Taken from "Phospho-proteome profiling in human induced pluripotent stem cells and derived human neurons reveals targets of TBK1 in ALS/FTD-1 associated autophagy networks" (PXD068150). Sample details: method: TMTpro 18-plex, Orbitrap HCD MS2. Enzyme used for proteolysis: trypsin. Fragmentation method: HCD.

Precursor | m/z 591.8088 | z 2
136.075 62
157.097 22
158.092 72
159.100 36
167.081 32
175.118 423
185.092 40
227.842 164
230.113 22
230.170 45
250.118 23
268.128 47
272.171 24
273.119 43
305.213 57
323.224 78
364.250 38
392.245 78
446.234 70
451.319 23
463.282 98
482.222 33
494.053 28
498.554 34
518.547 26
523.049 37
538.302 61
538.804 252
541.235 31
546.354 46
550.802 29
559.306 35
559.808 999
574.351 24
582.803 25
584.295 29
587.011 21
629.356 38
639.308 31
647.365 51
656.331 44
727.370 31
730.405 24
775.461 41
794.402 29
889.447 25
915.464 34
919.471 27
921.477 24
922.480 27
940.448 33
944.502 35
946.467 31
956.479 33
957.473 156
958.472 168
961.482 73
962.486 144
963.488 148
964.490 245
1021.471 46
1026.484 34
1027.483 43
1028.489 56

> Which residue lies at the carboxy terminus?
R, that is, arginine.

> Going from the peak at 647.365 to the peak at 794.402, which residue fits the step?
Spacing 147.037 -> methionine (M) with oxidation, residue mass 147.035.

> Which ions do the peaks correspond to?
158.092	y(1)-NH3
175.118	y(1)
273.119	y(2)-NH3
305.213	intact tag
364.250	a(1)
392.245	b(1)
463.282	b(2)
559.808	precursor-CH4SO^2
582.803	precursor-H2O^2
629.356	b(4)-H2O
647.365	b(4)
656.331	y(6)-CH4SO
727.370	y(7)-CH4SO
730.405	b(5)-CH4SO
794.402	b(5)
944.502	b(7)-CH4SO

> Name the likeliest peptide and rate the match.
1. [+304.2071]-SAPSM[+15.9949]VDR: very strong

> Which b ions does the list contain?
b1, b2, b4 and b5.

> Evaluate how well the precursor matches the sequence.
The error is -0.4 ppm relative to the theoretical m/z of 591.8090.

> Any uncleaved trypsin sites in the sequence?
Zero missed sites.